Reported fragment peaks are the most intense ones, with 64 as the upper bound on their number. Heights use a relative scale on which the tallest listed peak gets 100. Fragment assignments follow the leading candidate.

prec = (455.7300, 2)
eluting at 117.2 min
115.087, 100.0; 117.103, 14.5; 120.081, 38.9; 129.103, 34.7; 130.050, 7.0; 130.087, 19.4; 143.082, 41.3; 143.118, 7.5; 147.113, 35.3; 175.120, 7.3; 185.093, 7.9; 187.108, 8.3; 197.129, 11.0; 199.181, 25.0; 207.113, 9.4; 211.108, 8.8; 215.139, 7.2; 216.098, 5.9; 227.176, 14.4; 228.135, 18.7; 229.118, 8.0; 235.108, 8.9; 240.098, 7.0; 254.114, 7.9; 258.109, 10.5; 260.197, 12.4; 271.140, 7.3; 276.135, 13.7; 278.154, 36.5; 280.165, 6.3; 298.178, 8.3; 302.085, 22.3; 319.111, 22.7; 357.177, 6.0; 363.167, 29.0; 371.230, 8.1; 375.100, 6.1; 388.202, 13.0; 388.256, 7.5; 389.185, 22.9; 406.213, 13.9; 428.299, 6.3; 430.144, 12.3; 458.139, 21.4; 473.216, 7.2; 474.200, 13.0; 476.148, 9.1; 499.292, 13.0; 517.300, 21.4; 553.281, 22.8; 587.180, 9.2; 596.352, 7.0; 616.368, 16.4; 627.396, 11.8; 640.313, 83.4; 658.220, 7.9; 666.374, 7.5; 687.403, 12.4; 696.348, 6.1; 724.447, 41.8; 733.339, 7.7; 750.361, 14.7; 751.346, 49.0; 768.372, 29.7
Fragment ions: 115.087 = a1, 640.313 = y5, 751.346 = y6-NH3, 143.082 = b1, 120.081 = F immonium, 278.154 = y2, 147.113 = y1, 129.103 = y1-H2O, 768.372 = y6, 363.167 = int(QSF), 389.185 = y3-NH3, 553.281 = y4, 130.087 = y1-NH3, 750.361 = y6-H2O, 406.213 = y3, 276.135 = int(FQ), 388.202 = y3-H2O, 207.113 = int(SF-CO), 235.108 = int(SF), 254.114 = b2-NH3, 271.140 = b2, 216.098 = int(QS)
Ranked matches:
  [+43.0058]-VQSFQMK [high]
Mass error: +8.3 ppm
Bonds covered: 6 of 6
Protein's organism: Homo sapiens

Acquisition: Species sampled: Homo sapiens. Recorded for this sample: strain: HEK293T; material: cells; method: Q Exactive, data-dependent MS/MS. The peptides result from digestion with trypsin. The fragmentation method was HCD.